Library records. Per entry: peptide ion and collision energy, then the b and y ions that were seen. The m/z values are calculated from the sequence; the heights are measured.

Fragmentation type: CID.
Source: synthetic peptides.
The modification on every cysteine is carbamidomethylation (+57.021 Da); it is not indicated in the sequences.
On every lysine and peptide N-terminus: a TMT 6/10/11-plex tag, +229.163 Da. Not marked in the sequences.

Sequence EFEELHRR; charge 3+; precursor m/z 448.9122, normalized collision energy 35
166.114(1.0) <y2++>,175.119(36.0) <y1>,234.643(14.0) <y3++>,291.185(79.0) <y4++>,331.220(10.0) <y2>,355.706(100.0) <y5++>,359.213(15.0) <b1>,420.228(11.0) <y6++>
468.279(8.0) <y3>,493.762(21.0) <y7++>,506.281(23.0) <b2>,507.758(14.0) <b6++>,581.363(3.0) <y4>,585.809(92.0) <b7++>,635.324(68.0) <b3>,764.366(67.0) <b4>
877.450(17.0) <b5>,1014.509(4.0) <b6>

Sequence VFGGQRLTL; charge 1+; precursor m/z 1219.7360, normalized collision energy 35
476.307(18.0) <b2>,502.335(3.0) <y4>,533.328(14.0) <b3>,590.350(14.0) <b4>,630.393(4.0) <y5>,687.415(6.0) <y6>,718.409(36.0) <b5>,744.436(15.0) <y7>
874.510(100.0) <b6>,891.505(16.0) <y8>,987.594(24.0) <b7>,1088.641(56.0) <b8>

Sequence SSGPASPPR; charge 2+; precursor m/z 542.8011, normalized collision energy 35
175.119(10.0) <y1>,272.172(6.0) <y2>,312.677(1.0) <y6++>,317.202(18.0) <b1>,369.224(25.0) <y3>,384.704(7.0) <y8++>,404.234(11.0) <b2>,456.257(10.0) <y4>
461.256(20.0) <b3>,527.294(47.0) <y5>,558.308(2.0) <b4>,624.346(16.0) <y6>,629.346(32.0) <b5>,681.368(21.0) <y7>,716.378(100.0) <b6>,768.400(28.0) <y8>
813.430(5.0) <b7>,910.483(8.0) <b8>

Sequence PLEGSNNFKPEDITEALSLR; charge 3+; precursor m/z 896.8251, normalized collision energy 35
344.703(7.0) <y6++>,375.235(4.0) <y3>,440.307(8.0) <b2>,488.319(2.0) <y4>,559.356(17.0) <y5>,569.350(22.0) <b3>,573.804(3.0) <y10++>,622.330(7.0) <y11++>
626.371(5.0) <b4>,688.399(4.0) <y6>,713.403(6.0) <b5>,723.411(100.0) <b9++>,771.938(3.0) <b10++>,789.446(12.0) <y7>,800.959(10.0) <y12++>,827.446(13.0) <b6>
836.459(19.0) <b11++>,874.493(21.0) <y13++>,902.531(31.0) <y8>,931.515(7.0) <y14++>,941.489(13.0) <b7>,950.514(11.0) <b13++>,988.536(5.0) <y15++>,1001.038(8.0) <b14++>
1017.557(13.0) <y9>,1032.052(4.0) <y16++>,1060.563(42.0) <y17++>,1065.560(23.0) <b15++>,1088.557(12.0) <b8>,1101.078(16.0) <b16++>,1125.084(5.0) <y18++>,1146.600(6.0) <y10>
1157.620(23.0) <b17++>,1181.626(4.0) <y19++>,1201.136(4.0) <b18++>,1243.653(73.0) <y11>,1257.678(25.0) <b19++>,1445.815(4.0) <b9>,1600.911(2.0) <y12>

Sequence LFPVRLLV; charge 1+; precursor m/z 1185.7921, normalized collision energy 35
343.254(6.0) <b1>,490.323(30.0) <b2>,500.355(5.0) <y4>,587.375(2.0) <b3>,599.424(1.0) <y5>,686.444(7.0) <b4>,696.477(11.0) <y6>,842.545(30.0) <b5>
843.545(10.0) <y7>,955.629(25.0) <b6>,1068.713(100.0) <b7>

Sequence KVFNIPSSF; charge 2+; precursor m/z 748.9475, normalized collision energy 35
253.118(3.0) <y2>,340.150(1.0) <y3>,437.203(29.0) <y4>,474.308(64.0) <b4++>,530.850(100.0) <b5++>,550.287(3.0) <y5>,579.376(6.0) <b6++>,587.428(6.0) <b1>
622.892(29.0) <b7++>,666.408(32.0) <b8++>,686.497(5.0) <b2>,833.565(6.0) <b3>,947.608(17.0) <b4>,1060.692(77.0) <b5>

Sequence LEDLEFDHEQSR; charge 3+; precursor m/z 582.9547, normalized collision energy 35
175.119(3.0) <y1>,262.151(7.0) <y2>,328.659(87.0) <y5++>,343.254(8.0) <b1>,386.173(19.0) <y6++>,390.210(35.0) <y3>,459.707(100.0) <y7++>,472.297(23.0) <b2>
519.252(74.0) <y4>,524.228(17.0) <y8++>,587.324(60.0) <b3>,614.806(30.0) <b8++>,638.284(8.0) <y10++>,656.311(60.0) <y5>,679.327(19.0) <b9++>,700.408(43.0) <b4>
702.805(4.0) <y11++>,743.357(17.0) <b10++>,771.338(45.0) <y6>,786.873(9.0) <b11++>,829.450(88.0) <b5>,918.406(33.0) <y7>,976.519(10.0) <b6>,1047.449(4.0) <y8>
1091.546(40.0) <b7>